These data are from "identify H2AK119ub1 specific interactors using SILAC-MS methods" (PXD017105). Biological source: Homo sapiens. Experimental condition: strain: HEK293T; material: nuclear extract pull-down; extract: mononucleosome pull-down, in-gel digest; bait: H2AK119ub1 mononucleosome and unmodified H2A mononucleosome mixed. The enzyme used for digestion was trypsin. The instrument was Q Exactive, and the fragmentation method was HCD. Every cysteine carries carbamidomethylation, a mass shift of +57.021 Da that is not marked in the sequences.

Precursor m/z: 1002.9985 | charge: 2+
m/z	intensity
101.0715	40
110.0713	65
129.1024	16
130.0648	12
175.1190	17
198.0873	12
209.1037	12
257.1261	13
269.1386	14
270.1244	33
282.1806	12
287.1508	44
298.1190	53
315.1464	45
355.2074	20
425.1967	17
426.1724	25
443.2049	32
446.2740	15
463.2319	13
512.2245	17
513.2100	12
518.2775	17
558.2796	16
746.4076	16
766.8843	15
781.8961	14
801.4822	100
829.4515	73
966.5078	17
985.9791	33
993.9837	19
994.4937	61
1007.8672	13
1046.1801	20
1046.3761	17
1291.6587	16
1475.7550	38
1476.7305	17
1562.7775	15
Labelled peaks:
355.21,y3 +HAK
518.28,y4 +Y
829.45,y7 +PTI
966.51,y8 +H
1291.66,y11 +PDL
1475.76,y13 +PS
1562.78,y14 +S
781.90,y14++
315.15,b2 +QW
443.20,b3 +Q
129.10,y1-H2O
298.12,b2-NH3
425.20,b3-H2O
426.17,b3-NH3
512.22,b4-H2O
513.21,b4-NH3
101.07,a1
287.15,a2
993.98,precursor-H2O++
994.49,precursor-NH3++
209.10,int(HA)
110.07,imm H
Interpretation: QWQSPSPDLHPTIYHAK
Reliability: 99%
Mods: none
Chemical formula: C92H133N25O26
Monoisotopic mass: 2003.9854 Da
Share of listed intensity explained: 63%
Bonds covered: 8 of 16
From protein: Cytosolic carboxypeptidase 1 (AGTPBP1, Q9UPW5)
Position in protein: 981-997
Organism: Homo sapiens
Neutral mass: 2003.982 Da
Residues whose order the peaks leave open: Q1-W2, P5-S6, P7-L9, P11-I13, H15-K17